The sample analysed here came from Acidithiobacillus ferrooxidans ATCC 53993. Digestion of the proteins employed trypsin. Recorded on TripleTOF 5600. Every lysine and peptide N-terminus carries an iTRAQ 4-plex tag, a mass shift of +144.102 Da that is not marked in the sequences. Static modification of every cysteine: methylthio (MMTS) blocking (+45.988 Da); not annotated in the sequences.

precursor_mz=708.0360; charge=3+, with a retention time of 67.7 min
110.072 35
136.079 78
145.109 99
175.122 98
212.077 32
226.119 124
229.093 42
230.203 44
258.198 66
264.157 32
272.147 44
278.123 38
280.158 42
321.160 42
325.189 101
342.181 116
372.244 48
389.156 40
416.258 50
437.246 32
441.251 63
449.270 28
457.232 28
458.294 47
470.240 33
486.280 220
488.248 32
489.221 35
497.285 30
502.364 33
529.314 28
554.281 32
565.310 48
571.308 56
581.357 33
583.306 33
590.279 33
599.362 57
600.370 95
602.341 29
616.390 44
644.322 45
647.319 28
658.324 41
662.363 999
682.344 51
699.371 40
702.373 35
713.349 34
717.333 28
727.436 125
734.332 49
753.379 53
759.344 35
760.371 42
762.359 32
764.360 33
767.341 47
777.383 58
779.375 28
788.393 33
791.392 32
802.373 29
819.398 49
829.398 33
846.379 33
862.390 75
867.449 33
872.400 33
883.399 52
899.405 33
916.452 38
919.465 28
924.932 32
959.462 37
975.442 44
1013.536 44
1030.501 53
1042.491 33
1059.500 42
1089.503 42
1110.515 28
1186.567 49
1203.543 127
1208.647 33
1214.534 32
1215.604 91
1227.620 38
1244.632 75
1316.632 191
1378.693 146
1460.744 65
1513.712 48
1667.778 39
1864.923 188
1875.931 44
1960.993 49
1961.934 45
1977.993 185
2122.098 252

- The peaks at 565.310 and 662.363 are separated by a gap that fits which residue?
  Between the peaks lies a gap of 97.053, matching proline (P), for which the residue mass is 97.053.

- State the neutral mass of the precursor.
  Neutral mass: 2121.086 Da; formula: (m/z − 1.00728) × 3.

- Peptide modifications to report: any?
  No.

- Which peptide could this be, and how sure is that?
  LNNLQYNANRDPQVYR - 99%

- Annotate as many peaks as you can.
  [(145.109, "intact tag"), (175.122, "y(1)+"), (258.198, "b(1)+"), (321.160, "y(2)-NH3+"), (325.189, "int PQV"), (372.244, "b(2)+"), (437.246, "y(3)+"), (470.240, "int NNLQ"), (486.280, "b(3)+"), (488.248, "int PQVY"), (565.310, "y(4)+"), (581.357, "b(4)-H2O+"), (599.362, "b(4)+"), (662.363, "y(5)+"), (702.373, "parent-NH3+++"), (727.436, "b(5)+"), (753.379, "y(12)-H2O++"), (760.371, "y(6)-NH3+"), (762.359, "y(12)++"), (777.383, "y(6)+"), (916.452, "y(7)-NH3+"), (1030.501, "y(8)-NH3+"), (1215.604, "y(10)-NH3+"), (1460.744, "b(11)+"), (1864.923, "y(15)+"), (2122.098, "parent+")]